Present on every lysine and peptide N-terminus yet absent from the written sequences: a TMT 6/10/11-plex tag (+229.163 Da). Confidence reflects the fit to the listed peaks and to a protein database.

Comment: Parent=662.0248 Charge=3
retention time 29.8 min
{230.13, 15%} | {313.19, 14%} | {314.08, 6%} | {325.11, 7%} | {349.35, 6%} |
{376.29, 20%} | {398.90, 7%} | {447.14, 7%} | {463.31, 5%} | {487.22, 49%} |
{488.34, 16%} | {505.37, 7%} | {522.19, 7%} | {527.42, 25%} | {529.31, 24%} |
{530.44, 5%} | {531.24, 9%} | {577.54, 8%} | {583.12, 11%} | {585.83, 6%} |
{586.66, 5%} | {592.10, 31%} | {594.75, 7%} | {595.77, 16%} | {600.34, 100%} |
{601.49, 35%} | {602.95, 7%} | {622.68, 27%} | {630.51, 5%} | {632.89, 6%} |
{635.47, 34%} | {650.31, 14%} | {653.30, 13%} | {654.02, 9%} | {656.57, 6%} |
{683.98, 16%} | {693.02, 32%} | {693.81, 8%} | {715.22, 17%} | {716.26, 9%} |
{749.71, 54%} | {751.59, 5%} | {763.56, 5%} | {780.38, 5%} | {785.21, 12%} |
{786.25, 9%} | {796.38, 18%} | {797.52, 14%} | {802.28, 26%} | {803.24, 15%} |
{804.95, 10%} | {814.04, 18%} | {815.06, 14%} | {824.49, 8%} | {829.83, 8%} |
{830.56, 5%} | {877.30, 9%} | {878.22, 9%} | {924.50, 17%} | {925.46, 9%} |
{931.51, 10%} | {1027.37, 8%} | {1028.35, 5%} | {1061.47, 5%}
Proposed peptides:
  EAVAPVQEESD(-18.01)LEK (0.65)
  EAVAPVQEESDLE(-18.01)K (0.10)
  EAVAPVQEES(-18.01)DLEK (0.10)
Same sequence; the site is what is uncertain.
Protein: Cytoplasmic dynein 1 intermediate chain 2 (DYNC1I2, Q13409) | Neutral mass: 1983.053 Da
Fragment ions (best match): [(376.29, "y_1+"), (505.37, "y_2+"), (527.42, "b_8++"), (529.31, "b_3+"), (530.44, "b_3+ isotope"), (531.24, "y_7++"), (585.83, "y_8-H2O++"), (592.10, "b_9++"), (594.75, "y_8++"), (600.34, "b_4+"), (601.49, "b_4+ isotope"), (635.47, "b_10++"), (683.98, "b_11++ or y_10-H2O++"), (693.02, "y_10++"), (796.38, "b_6+"), (802.28, "y_5+"), (803.24, "y_5+ isotope"), (924.50, "b_7+"), (925.46, "b_7+ isotope"), (931.51, "y_6+")]

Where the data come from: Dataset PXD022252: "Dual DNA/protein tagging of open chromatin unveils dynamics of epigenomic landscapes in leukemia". This one is from Homo sapiens. Conditions of this sample: material: nuclear lysate; extract: streptavidin enrichment of biotin-tagged chromatin proteins. Enzyme: trypsin. Data were collected with CID fragmentation on LTQ Orbitrap. Fragment tolerance: 0.5 m/z.